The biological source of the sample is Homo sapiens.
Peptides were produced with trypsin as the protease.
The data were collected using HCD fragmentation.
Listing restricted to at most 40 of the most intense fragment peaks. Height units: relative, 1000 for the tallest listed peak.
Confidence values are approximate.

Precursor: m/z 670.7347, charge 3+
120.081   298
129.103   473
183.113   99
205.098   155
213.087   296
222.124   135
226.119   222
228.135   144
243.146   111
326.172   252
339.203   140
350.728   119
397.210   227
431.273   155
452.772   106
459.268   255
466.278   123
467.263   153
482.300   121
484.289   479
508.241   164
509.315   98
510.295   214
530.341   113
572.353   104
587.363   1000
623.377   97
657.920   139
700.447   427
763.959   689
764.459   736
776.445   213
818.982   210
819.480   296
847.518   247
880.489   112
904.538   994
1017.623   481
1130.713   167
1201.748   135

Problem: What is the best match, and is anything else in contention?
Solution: LNKQPDIALLGFLGVQRK (confidence 99%)

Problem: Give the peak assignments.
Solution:
- 120.081: immonium F
- 129.103: y1-H2O
- 205.098: GF internal
- 213.087: PD internal
- 226.119: QP internal
- 228.135: b2
- 243.146: NK internal
- 326.172: PDI internal
- 339.203: b3-NH3
- 350.728: y6++
- 397.210: PDIA internal
- 431.273: y3
- 452.772: y8++
- 466.278: b4-H2O
- 467.263: b4-NH3
- 484.289: b4
- 509.315: y9++
- 510.295: PDIAL internal
- 530.341: y4
- 587.363: y5
- 623.377: PDIALL internal
- 657.920: y12++
- 700.447: y6
- 763.959: y14++
- 764.459: y14++ 13C
- 818.982: y15-H2O++
- 819.480: y15-NH3++
- 847.518: y7
- 880.489: b8
- 904.538: y8
- 1017.623: y9
- 1130.713: y10
- 1201.748: y11